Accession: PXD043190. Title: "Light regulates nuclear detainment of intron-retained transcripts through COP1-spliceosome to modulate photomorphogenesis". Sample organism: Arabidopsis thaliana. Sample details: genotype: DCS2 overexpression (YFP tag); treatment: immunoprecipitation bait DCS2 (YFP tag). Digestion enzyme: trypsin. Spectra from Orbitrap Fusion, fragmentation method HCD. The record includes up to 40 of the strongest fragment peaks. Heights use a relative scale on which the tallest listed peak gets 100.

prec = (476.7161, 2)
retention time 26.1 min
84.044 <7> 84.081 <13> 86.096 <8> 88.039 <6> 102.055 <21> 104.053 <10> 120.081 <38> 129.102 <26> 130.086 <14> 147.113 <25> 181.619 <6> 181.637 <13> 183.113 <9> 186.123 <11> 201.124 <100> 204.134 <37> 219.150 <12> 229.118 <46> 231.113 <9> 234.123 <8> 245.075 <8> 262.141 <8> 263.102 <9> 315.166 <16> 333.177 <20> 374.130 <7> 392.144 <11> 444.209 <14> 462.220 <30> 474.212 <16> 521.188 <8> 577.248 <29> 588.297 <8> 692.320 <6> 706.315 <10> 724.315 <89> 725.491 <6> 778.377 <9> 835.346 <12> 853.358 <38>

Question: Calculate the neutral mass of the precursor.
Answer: 951.418 Da [(m/z − 1.00728) × 2].

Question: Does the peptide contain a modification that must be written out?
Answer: Modifications to report: none.

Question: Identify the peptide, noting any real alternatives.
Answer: {"VEFDEEGK": "confident"}

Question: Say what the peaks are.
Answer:
immonium E-H2O	84.044
immonium K-NH3	84.081
immonium D	88.039
immonium E	102.055
immonium F	120.081
y1-H2O	129.102
y1-NH3	130.086
y1	147.113
y2-H2O	186.123
a2	201.124
y2	204.134
b2	229.118
internal DE	245.075
internal FD	263.102
y3-H2O	315.166
y3	333.177
internal EFD	392.144
y4-H2O	444.209
y4	462.220
internal EFDE	521.188
y5	577.248
y6	724.315
y7-H2O	835.346
y7	853.358

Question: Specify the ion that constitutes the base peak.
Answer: m/z 201.124 is identified as a2, representing the first 2 residues (VE), charge 1+, minus CO.

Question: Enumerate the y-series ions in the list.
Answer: y1, y2, y3, y4, y5, y6 and y7.

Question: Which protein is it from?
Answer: Guanosine nucleotide diphosphate dissociation inhibitor 1 (GDI1, Q96254), residues 258 to 265 (shared; other genes: 1).